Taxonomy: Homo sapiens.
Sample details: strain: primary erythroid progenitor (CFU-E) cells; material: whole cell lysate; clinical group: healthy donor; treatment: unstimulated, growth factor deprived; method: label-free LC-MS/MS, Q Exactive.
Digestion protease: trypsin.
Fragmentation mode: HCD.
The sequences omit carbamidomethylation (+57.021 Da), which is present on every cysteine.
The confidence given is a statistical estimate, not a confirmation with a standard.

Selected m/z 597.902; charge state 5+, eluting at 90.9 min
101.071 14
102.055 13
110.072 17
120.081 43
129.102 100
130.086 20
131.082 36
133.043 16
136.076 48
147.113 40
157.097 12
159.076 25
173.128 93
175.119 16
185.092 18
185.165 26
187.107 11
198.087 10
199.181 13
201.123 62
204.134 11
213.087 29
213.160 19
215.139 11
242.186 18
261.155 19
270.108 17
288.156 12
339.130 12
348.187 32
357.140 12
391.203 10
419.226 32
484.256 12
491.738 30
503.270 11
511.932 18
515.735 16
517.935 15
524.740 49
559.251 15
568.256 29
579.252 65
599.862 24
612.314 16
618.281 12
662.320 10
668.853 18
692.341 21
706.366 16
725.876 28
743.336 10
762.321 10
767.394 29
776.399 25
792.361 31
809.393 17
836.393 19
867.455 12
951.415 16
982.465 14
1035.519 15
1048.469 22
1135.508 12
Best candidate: LKTN(deam)HIGHTGYLNTVTVSPDGSLCASGGK (98%)
Mods: deamidation on N4; Calculated mass: 2984.4662 Da; Explained intensity: 73%; Protein match: Small ribosomal subunit protein RACK1 (RACK1, P63244); Position in protein: 184-212; Taxon: Homo sapiens; Precursor neutral mass: 2984.474 Da
Peak identities: y(1) (147.113) | y(2) (204.134) | y(3) (261.155) | y(3)++ (131.082) | y(4) (348.187) | y(5) (419.226) | y(6) (579.252) | y(7) (692.341) | y(9) (836.393) | y(10) (951.415) | y(11) (1048.469) | y(11)++ (524.740) | y(12) (1135.508) | y(12)++ (568.256) | b(2) (242.186) | b(11)++ (612.314) | b(12)++ (668.853) | b(13)++ (725.876) | b(13)+++ (484.256) | b(14)++ (776.399) | b(14)+++ (517.935) | y(1)-H2O (129.102) | y(1)-NH3 (130.086) | y(2)-NH3 (187.107) | y(11)-H2O++ (515.735) | y(12)-H2O++ (559.251) | b(14)-H2O++ (767.394) | b(16)-H2O++ (867.455) | internal-SP-CO (157.097) | internal-TG (159.076) | internal-TV-CO (173.128) | internal-SP (185.092) | internal-TV (201.123) | internal-PD (213.087) | internal-PDG (270.108) | internal-TVS (288.156) | internal-SPDG (357.140) | H immonium (110.072) | C(cam) immonium (133.043) | Y immonium (136.076)